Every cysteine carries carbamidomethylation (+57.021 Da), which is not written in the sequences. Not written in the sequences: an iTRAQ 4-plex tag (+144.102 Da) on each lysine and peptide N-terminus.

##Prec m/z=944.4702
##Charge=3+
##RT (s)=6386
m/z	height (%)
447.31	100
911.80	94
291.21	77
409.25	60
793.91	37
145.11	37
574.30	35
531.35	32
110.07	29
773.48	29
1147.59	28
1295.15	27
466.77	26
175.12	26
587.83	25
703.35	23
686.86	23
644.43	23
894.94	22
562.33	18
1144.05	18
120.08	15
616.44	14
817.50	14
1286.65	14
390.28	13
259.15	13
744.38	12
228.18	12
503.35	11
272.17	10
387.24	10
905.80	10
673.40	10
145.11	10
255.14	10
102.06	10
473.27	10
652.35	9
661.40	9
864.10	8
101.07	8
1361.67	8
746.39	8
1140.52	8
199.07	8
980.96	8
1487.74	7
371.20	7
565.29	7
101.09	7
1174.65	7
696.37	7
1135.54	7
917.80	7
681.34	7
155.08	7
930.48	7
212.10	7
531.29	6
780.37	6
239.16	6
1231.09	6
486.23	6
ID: NKLEGDSDVDS[Phospho]ELEDRVDGVK - 90%
Modifications: phosphorylation on S11; Error: +10.2 ppm; Intensity explained: 75%; Backbone bonds with an ion: 17 of 20; Protein: Unconventional myosin-XVIIIa (Myo18a, Q9JMH9); Position in protein: 1960-1980; Measured neutral mass: 2830.389 Da; Order not shown by the fragments: G5-D6, S7-D8, V9-D10
Peak annotations:
102.06 Imm-E
145.11 intact tag
259.15 b1
291.21 y1
371.20 internal-DRV
387.24 b4 2+
390.28 y2
409.25 y6 2+
447.31 y3
466.77 y7 2+
473.27 b6 2+
486.23 internal-DRVD
503.35 a2
531.29 y8 2+
531.35 b2
562.33 y4
565.29 b8-H2O 2+
574.30 b8 2+
587.83 y9 2+
616.44 a3
644.43 b3
652.35 y10 2+
661.40 y5
681.34 b10 2+
686.86 y11-H3PO4 2+
744.38 y12-H3PO4 2+
773.48 b4
780.37 b12-H3PO4 2+
793.91 y13-H3PO4 2+
817.50 y6
894.94 y15-H3PO4 2+
911.80 prec-H3PO4 3+
980.96 y17-H3PO4 2+
1144.05 b18-H3PO4 2+
1147.59 b8
1174.65 y9
1361.67 b10
1487.74 y12-H3PO4

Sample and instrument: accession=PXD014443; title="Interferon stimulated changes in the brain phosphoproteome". The sample under study is from Mus musculus. Conditions of this sample: material: primary astrocytes; extract: singly phosphorylated peptides; fraction: 2. Peptides were produced with trypsin as the protease. The experiment used Q Exactive as its mass spectrometer.